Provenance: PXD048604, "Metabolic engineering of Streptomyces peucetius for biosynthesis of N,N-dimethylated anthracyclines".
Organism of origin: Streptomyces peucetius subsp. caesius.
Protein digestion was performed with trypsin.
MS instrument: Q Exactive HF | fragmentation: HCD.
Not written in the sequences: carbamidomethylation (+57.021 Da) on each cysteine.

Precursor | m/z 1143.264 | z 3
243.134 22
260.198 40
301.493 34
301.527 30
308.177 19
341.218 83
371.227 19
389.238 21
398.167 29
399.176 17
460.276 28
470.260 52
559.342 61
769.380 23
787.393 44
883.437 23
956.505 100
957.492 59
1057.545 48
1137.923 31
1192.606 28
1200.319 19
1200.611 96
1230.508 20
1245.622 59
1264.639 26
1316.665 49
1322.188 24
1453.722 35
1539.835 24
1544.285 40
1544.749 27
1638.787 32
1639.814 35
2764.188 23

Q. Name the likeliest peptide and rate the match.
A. NLLETTDLKPSEVVHLNAHATSTPQGDVAEIK
Match confidence: 99%

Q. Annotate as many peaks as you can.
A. y2 at 260.198 | y3 at 389.238 | y4 at 460.276 | y5 at 559.342 | y9 at 956.505 | y10 at 1057.545 | y12 at 1245.622 | y13 at 1316.665 | y14 at 1453.722 | y16 at 1638.787 | y23++ at 1200.611 | y24++ at 1264.639 | y29++ at 1544.285 | b3 at 341.218 | b4 at 470.260 | b7 at 787.393 | b14 at 1539.835 | y3-H2O at 371.227 | b7-H2O at 769.380 | b8-NH3 at 883.437 | LE internal at 243.134 | PQGD internal at 398.167

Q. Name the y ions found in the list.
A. y2, y3, y4, y5, y9, y10, y12, y13, y14, y16, y23, y24 and y29.